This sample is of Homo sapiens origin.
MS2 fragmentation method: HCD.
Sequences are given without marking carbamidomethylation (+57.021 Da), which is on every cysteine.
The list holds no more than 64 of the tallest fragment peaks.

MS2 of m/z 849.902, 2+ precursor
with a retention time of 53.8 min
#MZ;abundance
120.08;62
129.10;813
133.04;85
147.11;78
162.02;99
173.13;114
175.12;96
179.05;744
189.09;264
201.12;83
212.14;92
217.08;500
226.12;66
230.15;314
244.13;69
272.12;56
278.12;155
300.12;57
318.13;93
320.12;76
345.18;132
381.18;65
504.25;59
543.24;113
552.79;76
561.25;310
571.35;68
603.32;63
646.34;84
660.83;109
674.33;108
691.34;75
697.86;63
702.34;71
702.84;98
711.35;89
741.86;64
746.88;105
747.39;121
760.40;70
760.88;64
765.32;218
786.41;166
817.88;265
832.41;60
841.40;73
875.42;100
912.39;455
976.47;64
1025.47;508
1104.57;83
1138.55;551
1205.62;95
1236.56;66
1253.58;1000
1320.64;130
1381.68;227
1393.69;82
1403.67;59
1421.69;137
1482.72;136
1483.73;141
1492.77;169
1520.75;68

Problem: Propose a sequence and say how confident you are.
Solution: SETKDLLFRDDTVC
Confidence: 99%
Alternative assignments: n/a

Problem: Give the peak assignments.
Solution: y1 (179.05), y2 (278.12), y6 (765.32), y7 (912.39), y8 (1025.47), y9 (1138.55), y10 (1253.58), y11 (1381.68), y11^2 (691.34), y12 (1482.72), y12^2 (741.86), b2 (217.08), b3 (318.13), b5 (561.25), b6 (674.33), b10 (1205.62), b10^2 (603.32), b11 (1320.64), b11^2 (660.83), b12 (1421.69), b12^2 (711.35), b13 (1520.75), b13^2 (760.88), y10-NH3 (1236.56), b3-H2O (300.12), b5-H2O (543.24), b12-H2O (1403.67), b12-H2O^2 (702.34), a2 (189.09), a6 (646.34), a12 (1393.69), a13 (1492.77), int(TV-CO) (173.13), int(TV) (201.12), int(TK-H2O) (212.14), int(TK) (230.15), int(KD) (244.13), int(TKD) (345.18), imm(F) (120.08), imm(C(cam)) (133.04), b12-H2O^2 iso1 (702.84), y12 iso1 (1483.73)

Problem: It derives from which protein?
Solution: Serotransferrin (TF, P02787), residues 643 to 656.

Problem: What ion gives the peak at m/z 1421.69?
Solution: The peak at m/z 1421.69 is the ion b12, which here means the first 12 residues (SETKDLLFRDDT), charge 1+.